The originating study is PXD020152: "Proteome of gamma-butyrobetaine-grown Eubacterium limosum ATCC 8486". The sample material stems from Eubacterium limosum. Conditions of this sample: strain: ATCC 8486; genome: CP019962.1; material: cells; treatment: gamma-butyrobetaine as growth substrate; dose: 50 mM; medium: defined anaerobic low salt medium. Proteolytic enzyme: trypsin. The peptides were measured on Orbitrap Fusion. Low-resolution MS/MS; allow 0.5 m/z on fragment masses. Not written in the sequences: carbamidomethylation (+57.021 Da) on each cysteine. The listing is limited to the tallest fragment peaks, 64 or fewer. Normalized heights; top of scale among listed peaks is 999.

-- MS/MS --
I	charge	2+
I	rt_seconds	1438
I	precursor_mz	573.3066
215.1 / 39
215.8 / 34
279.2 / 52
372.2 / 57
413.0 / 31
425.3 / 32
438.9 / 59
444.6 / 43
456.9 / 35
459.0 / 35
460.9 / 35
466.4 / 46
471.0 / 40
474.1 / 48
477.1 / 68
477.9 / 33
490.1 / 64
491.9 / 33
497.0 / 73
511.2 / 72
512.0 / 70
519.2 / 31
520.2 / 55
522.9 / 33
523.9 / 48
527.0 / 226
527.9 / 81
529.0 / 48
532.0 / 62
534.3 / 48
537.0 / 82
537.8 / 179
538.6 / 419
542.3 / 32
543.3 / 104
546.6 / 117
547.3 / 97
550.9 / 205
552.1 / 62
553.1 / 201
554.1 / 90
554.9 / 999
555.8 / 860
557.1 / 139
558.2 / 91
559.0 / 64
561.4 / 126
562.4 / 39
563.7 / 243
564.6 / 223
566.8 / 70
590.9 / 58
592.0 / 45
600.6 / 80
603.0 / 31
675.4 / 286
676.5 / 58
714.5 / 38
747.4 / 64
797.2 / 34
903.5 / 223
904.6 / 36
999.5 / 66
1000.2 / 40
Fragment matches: 561.4 [y5+]; 675.4 [y7+]; 903.5 [y9+]; 372.2 [b3+]; 999.5 [b10+]; 543.3 [y5-H2O+]; 215.1 [a2+]; 562.4 [y5+ isotope]; 676.5 [y7+ isotope]; 904.6 [y9+ isotope]
Best candidate: IEEVGGSVEVK (confidence 99%)
Modified residues: none | Chemical formula: C49H84N12O19 | Error: +0.9 ppm | Explained intensity: 15% | Cleavages seen: 5 of 10 | Protein match: Large ribosomal subunit protein bL12 (rplL, A0A0U3G159) | Taxon: Eubacterium limosum | Precursor neutral mass: 1144.599 Da | Stretches of unproven order: I1-E2, S7-V10